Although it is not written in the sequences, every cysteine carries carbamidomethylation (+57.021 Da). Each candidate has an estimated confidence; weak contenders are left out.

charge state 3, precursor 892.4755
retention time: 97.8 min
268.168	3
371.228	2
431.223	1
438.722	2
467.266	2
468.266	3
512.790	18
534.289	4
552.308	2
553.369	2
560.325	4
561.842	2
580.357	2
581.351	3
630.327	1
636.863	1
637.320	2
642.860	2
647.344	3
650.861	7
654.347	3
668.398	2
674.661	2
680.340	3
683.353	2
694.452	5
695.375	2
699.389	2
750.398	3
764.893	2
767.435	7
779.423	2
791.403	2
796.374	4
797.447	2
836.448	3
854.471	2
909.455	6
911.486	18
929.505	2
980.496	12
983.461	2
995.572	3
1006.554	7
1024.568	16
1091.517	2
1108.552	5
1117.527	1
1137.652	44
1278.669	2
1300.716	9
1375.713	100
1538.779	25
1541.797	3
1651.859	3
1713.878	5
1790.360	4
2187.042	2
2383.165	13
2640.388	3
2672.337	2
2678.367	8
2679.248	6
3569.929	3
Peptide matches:
* QVESPLLSGLLYPGLQALDEEYLK - 0.99
Modifications: none
Mass error: -2.2 ppm
Intensity explained: 68%
Residues whose order the peaks leave open: Q1-L6, G14-L15, D19-E20, E21-K24
Annotation: 268.17 internal PGL; 371.23 internal LLSG; 534.29 y4-H2O; 552.31 y4; 637.32 b6-NH3; 654.35 b6; 750.40 b7-NH3; 767.44 b7; 796.37 y6; 836.45 b8-H2O; 854.47 b8; 909.46 y7; 911.49 b9; 980.50 y8; 1006.55 b10-H2O; 1024.57 b10; 1091.52 y9-NH3; 1108.55 y9; 1137.65 b11; 1278.67 y11; 1300.72 b12; 1375.71 y12; 1538.78 y13; 1651.86 y14

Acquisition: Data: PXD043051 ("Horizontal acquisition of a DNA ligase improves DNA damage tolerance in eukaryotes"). The sample under study is from Adineta vaga. Sample details: material: whole animal soluble protein extract. The enzyme used for digestion was trypsin. MS instrument: timsTOF Pro.